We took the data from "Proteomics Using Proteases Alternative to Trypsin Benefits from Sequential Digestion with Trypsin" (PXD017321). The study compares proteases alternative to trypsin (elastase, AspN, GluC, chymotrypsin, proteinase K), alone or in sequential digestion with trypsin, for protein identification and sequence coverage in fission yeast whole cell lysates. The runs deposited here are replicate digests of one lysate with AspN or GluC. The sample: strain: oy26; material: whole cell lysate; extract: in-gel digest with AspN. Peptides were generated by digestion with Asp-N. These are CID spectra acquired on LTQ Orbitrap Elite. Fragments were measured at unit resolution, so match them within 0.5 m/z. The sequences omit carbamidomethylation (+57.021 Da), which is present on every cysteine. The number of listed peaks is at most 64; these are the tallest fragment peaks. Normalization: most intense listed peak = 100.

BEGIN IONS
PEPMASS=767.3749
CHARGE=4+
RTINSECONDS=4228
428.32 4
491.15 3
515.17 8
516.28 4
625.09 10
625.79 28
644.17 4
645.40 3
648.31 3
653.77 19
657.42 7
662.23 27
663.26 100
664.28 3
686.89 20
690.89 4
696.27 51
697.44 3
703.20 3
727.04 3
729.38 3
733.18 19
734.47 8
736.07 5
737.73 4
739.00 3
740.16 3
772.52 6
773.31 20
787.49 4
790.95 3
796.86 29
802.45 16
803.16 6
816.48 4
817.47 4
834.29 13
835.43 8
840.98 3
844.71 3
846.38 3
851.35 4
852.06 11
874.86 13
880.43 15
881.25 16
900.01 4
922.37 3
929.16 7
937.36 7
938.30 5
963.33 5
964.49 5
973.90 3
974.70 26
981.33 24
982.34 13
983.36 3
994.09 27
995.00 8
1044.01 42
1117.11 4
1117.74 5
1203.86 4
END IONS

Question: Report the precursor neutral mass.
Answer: From (m/z − 1.00728) × 4 we get 3065.470 Da.

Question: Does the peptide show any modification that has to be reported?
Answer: No, nothing to report.

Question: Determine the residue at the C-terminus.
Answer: Glutamine [Q].

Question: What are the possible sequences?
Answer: DCNKINVHPRHPYAGNLVFTAFSGSHQ, very strong

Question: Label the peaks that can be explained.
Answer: b17³⁺ at 663.26, y19³⁺ or b18³⁺ at 696.27, y19²⁺ or b18²⁺ at 1044.01, y6 at 662.23, b17²⁺ at 994.09, y9 or b8 at 981.33, y7 at 733.18, b21³⁺ at 802.45, b15²⁺ or b23³⁺ at 880.43, y8 at 834.29, b14²⁺ at 852.06, y5 at 515.17, y8 M+1 at 835.43, b16²⁺ at 937.36, y6-H2O at 644.17, b19²⁺ at 1117.11

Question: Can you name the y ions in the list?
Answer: y5, y6, y7 and y8.

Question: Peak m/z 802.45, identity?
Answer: m/z 802.45 corresponds to b21³⁺, i.e. the first 21 residues (DCNKINVHPRHPYAGNLVFTA), charge 3+.

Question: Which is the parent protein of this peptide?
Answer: 2-isopropylmalate synthase (leu3, O59736), residues 331 to 357.